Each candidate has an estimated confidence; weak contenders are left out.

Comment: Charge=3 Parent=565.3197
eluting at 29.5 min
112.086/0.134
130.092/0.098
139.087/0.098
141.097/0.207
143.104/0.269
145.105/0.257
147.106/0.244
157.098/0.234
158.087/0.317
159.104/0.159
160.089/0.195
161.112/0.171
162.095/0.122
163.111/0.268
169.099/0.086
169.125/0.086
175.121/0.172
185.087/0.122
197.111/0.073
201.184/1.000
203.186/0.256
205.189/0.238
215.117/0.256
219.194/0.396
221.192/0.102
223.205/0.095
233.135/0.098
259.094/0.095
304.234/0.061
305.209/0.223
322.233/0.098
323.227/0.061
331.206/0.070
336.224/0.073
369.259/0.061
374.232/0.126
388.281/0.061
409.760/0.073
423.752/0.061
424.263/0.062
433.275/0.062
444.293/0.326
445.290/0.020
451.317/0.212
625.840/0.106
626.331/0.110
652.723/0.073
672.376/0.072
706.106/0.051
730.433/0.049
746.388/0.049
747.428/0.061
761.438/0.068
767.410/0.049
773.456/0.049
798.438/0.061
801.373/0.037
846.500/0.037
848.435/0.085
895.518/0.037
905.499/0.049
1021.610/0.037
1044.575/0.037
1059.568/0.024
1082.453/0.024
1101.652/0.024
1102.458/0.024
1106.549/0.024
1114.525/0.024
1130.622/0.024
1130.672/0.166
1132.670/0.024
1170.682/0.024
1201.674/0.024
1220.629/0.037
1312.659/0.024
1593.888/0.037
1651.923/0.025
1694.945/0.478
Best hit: (+304.21)-RTQGVSTTDLVGR
Reliability: 0.90
Modifications: an iTRAQ 8-plex tag on the N-terminus | Formula: C63[13C]7H124N23[15N]O24 | Calculated monoisotopic mass: 1692.9426 Da | Error: -3.1 ppm | Intensity explained: 16% | Organism: Homo sapiens | Neutral mass: 1692.937 Da | Order taken from the database: R1-G4, S6-D9, V11-G12
Fragment ions:
112.086: imm R-NH3
175.121: y_1
215.117: y_2-NH3
305.209: whole tag
331.206: y_3
423.752: b_5²⁺
444.293: y_4
625.840: b_9²⁺
747.428: b_4
846.500: b_5
848.435: y_8

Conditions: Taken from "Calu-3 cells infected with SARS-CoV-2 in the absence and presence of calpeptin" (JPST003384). The biological source of the sample is Homo sapiens. The study examines how the proteome of the human lung adenocarcinoma cell line Calu-3 changes on SARS-CoV-2 infection. Infection was done with and without calpeptin, a cysteine protease inhibitor that acts on the viral protease Mpro and on host cathepsin L and calpain. Each sample was fractionated, apparently by cation exchange, and the fractions were analysed by LC-MS/MS. Digestion of the proteins employed trypsin. Instrument used: TripleTOF 5600.